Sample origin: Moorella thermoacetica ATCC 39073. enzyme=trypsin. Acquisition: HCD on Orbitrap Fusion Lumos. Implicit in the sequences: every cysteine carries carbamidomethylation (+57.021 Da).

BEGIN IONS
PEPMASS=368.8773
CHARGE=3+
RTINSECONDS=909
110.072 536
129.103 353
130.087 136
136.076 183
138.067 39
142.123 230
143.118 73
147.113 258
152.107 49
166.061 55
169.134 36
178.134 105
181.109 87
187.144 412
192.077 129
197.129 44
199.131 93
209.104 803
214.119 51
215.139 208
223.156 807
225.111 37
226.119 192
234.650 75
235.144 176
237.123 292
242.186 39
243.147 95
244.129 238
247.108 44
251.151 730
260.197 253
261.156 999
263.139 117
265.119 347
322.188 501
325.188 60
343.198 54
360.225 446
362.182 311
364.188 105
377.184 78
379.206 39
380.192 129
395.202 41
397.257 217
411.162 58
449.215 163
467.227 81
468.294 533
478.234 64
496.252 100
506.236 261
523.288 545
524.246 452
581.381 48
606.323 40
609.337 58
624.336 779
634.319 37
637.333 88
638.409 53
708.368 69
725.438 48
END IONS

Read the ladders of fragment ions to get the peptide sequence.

For precursor m/z 368.8773 and charge 3+: neutral mass 1103.610 Da.

y ladder, read from the C-terminal end, beginning with water plus a proton (19.018):
y1 147.113: +128.095 = K
y2 260.197: +113.084 = L/I
y3 397.257: +137.060 = H
y4 468.294: +71.037 = A
y5 581.381: +113.087 = L/I
y7 725.438: +144.057 = a gap that could be G + S
Delta (MH+ - last y): 379.18 = an unassigned stretch

b series read N-terminus first; origin at a proton (1.007):
b2 251.151: +250.144 = a gap that could be H + L/I
b3 380.192: +129.041 = E
b4 467.227: +87.035 = S
b5 524.246: +57.019 = G
b6 637.333: +113.087 = L/I
b7 708.368: +71.035 = A
The whole peptide (MH+ - H2O) lies 378.24 above the last b ion, matching an unassigned stretch

Reading, N- to C-terminus: [gap 250.144]ESGLAHLK (unresolved stretches are given as masses). L stands for leucine or isoleucine, which have the same mass.

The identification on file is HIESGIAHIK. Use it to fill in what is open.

- HI: calculated 250.143, observed 250.144
The whole peptide comes to 1103.609 Da, against 1103.610 measured.

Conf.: very high
Fragment assignments: 110.072 immonium H; 129.103 y1-H2O; 130.087 y1-NH3; 147.113 y1; 199.131 y3(2+); 223.156 a2; 225.111 b4-H2O(2+); 234.650 y4(2+); 242.186 y2-H2O; 251.151 b2; 260.197 y2; 322.188 IAH internal; 362.182 b3-H2O; 380.192 b3; 397.257 y3; 449.215 b4-H2O; 467.227 b4; 468.294 y4; 496.252 a5; 506.236 b5-H2O; 524.246 b5; 581.381 y5; 609.337 a6; 637.333 b6; 708.368 b7; 725.438 y7